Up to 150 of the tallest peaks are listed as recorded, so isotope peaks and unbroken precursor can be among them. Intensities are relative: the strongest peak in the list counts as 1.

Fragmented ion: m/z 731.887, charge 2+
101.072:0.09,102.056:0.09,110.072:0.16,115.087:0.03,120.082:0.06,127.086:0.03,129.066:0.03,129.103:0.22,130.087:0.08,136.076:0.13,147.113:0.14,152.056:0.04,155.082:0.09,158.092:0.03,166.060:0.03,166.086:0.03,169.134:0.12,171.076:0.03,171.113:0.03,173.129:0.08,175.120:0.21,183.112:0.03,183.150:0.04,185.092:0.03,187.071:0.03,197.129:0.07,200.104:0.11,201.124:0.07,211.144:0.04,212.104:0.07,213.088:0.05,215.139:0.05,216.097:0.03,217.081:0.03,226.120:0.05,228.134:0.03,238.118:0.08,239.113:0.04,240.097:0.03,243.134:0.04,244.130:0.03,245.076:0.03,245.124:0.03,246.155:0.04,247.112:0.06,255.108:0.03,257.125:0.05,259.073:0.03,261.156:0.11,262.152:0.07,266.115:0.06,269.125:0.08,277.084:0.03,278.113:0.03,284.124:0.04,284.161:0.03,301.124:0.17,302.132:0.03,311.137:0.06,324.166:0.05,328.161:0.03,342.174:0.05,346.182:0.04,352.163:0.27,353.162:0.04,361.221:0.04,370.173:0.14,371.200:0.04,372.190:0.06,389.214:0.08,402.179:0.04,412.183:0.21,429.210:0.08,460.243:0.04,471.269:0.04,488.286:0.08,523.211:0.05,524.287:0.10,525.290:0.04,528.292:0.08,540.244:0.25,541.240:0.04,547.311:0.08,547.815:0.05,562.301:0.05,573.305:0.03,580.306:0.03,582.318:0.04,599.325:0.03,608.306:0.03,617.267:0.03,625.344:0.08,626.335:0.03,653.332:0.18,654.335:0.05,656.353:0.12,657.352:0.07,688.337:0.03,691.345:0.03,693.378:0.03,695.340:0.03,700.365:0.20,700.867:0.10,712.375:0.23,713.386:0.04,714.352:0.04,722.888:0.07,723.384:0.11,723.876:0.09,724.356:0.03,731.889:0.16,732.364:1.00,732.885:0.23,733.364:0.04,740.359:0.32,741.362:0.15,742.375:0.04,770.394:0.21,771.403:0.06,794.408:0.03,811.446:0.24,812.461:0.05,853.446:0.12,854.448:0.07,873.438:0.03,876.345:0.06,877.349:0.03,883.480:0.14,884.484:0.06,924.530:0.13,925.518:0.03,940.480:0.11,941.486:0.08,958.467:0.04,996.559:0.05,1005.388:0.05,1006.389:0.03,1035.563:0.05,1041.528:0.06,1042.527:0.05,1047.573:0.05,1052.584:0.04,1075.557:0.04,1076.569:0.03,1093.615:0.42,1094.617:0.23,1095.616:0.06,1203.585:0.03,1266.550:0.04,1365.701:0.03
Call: PGGGTPLLNGAGPGAAR (high, 90%)
Formula: C62H103N21O20 | Share of listed intensity explained: 27% | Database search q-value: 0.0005 | Stretches of unproven order: P1-G2, P13-A15
Annotated peaks:
ion	m/z
a2	127.086
b2	155.082
y1-NH3	158.092
y1	175.120
internal-GAA	200.104
b3	212.104
internal-GGT	216.097
internal-AGP	226.120
y2	246.155
b4	269.125
b5-H2O	352.163
b5-H2O+i	353.162
b5	370.173
y5	471.269
y6	528.292
y12²⁺	547.311
y12²⁺+i	547.815
b7-H2O	562.301
b7	580.306
y7	599.325
y8	656.353
y8+i	657.352
precursor-H2O²⁺	722.888
precursor-NH3²⁺	723.384
precursor²⁺	731.889
y9	770.394
y9+i	771.403
y10	883.480
y10+i	884.484
y11	996.559
y12	1093.615
y12+i	1094.617
y12+2i	1095.616

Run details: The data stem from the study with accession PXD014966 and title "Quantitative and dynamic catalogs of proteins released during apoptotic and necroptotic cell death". The sample comes from Homo sapiens. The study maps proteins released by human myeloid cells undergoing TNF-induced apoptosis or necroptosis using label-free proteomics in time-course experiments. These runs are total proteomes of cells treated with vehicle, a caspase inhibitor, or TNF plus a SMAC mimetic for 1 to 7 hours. Proteolytic enzyme: trypsin. Dissociation method: HCD.